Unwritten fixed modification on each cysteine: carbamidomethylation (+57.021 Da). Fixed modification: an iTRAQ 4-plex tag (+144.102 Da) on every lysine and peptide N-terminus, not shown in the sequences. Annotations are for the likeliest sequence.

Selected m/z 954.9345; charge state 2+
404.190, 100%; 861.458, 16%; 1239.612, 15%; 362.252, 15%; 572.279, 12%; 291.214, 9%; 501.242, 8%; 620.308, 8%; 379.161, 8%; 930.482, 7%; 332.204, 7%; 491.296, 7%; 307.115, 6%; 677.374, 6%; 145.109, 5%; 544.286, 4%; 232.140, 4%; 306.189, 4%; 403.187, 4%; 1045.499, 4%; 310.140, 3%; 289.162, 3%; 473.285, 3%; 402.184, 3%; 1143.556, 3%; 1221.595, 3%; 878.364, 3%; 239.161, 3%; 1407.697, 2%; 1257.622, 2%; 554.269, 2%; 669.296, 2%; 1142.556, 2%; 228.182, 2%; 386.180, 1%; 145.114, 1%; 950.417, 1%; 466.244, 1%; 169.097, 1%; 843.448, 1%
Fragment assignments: 291.21 [y(1) +K], 362.25 [y(2) +A], 491.30 [y(3) +E], 677.37 [y(4) +W], 861.46 [y(6) +PS], 669.30 [y(10)++], 232.14 [b(1) +S], 289.16 [b(2) +G], 404.19 [b(3) +D], 501.24 [b(4) +P], 572.28 [b(5) +A], 473.29 [y(3)-H2O], 843.45 [y(6)-H2O], 930.48 [y(7)-H3PO4], 1045.50 [y(8)-H3PO4], 1142.56 [y(9)-H3PO4], 1239.61 [y(10)-H3PO4], 620.31 [y(10)-H3PO4++], 1407.70 [y(12)-H3PO4], 386.18 [b(3)-H2O], 554.27 [b(5)-H2O], 544.29 [a(5)], 169.10 [int PA], 310.14 [int PPD], 145.11 [intact tag]
Best match: SGDPAPPDS(+79.97)PSWEAK [99%]
Molecular formula: C75[13C]6H122N19[15N]2O30P | Monoisotopic mass: 1907.8546 Da | Precursor error: -0.1 ppm | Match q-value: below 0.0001 | Protein match: Splicing factor, arginine/serine-rich 19 (Scaf1, Q5U4C3)

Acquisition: Derived from Mus musculus. Urea/thiourea lysis, reduction/alkylation, trypsin digestion, 4-plex iTRAQ labelling, phosphopeptide enrichment into single, multi and non-phosphorylated pools, offline HILIC fractionation (10 fractions), DDA on Q Exactive Plus. Experimental condition: material: primary astrocytes; extract: singly phosphorylated peptides; fraction: 2. Protein digestion was performed with trypsin.